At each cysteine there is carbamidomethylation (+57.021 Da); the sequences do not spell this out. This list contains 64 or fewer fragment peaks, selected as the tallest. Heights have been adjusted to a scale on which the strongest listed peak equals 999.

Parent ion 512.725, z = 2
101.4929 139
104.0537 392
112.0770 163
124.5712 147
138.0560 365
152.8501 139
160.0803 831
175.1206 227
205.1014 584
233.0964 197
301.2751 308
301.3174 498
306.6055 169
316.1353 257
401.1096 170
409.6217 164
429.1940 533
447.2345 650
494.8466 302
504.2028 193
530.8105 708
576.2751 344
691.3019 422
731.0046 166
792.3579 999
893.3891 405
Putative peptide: MTTDEGTGGR
Estimated probability: 99%
Elemental formula: C38H65N13O18S | Calculated monoisotopic mass: 1023.4291 Da | Share of listed intensity explained: 49% | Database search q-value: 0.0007 | Order not fixed by the main ion series: G6-G9
Fragment ions:
immonium M	104.0537
y(1)	175.1206
a(2)	205.1014
b(2)	233.0964
b(3)-H2O	316.1353
y(5)	447.2345
precursor-NH3++	504.2028
y(6)	576.2751
y(7)	691.3019
y(8)	792.3579
y(9)	893.3891

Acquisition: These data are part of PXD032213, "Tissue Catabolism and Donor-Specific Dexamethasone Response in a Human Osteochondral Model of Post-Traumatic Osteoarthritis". The sample was sourced from Homo sapiens. Recorded for this sample: material: explant culture medium; clinical group: normal (Collins grade 0-1); treatment: mechanical injury + TNF-alpha/IL-6/sIL-6R; dose: 60% strain impact; 25 ng/mL TNF-alpha + 50 ng/mL IL-6 + 250 ng/mL sIL-6R; time: pooled medium days 3-21; medium: low-glucose phenol red-free DMEM. The protein sample was treated with trypsin for digestion. Spectra from Q Exactive HF-X, fragmentation method HCD.